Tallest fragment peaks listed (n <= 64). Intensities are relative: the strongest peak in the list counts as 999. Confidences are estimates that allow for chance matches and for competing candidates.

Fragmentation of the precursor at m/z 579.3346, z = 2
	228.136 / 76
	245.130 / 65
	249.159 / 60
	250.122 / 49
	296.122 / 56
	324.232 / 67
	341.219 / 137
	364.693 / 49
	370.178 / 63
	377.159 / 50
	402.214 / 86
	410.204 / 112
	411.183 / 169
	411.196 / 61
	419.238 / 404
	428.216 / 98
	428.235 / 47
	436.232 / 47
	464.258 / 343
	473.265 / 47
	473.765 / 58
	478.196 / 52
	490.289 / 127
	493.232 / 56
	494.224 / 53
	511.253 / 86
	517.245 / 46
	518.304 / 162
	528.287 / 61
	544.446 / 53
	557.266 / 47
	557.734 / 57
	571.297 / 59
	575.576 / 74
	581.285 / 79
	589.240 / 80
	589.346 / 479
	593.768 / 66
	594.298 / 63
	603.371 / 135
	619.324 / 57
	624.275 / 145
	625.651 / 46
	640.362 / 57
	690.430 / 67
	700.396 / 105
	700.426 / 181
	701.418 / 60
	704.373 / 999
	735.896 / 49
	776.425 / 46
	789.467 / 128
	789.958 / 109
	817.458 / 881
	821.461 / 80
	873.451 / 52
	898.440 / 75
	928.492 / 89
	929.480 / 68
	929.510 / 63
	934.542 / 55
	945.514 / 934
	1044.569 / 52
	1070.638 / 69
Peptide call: IVQIDAVPFR - firm
PTMs: none
Formula: C54H88N14O14
Mass error: -5.0 ppm
Share of listed intensity explained: 58%
Bonds covered: 7 of 9
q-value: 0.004
Precursor neutral mass: 1156.655 Da
Explained peaks: 704.37 -> y6, 945.51 -> y8, 817.46 -> y7, 589.35 -> y5, 419.24 -> y3, 464.26 -> y8-H2O^2, 518.30 -> y4, 341.22 -> b3, 428.22 -> internal QIDA, 928.49 -> y8-NH3, 402.21 -> y3-NH3, 228.14 -> internal VQ, 245.13 -> internal PF, 640.36 -> b6, 1044.57 -> y9, 473.27 -> y8^2

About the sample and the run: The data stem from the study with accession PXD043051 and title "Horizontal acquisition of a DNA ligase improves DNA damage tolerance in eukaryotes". Source organism: Adineta vaga. The sample: material: whole animal soluble protein extract. The protease used was trypsin. Instrument = timsTOF Pro.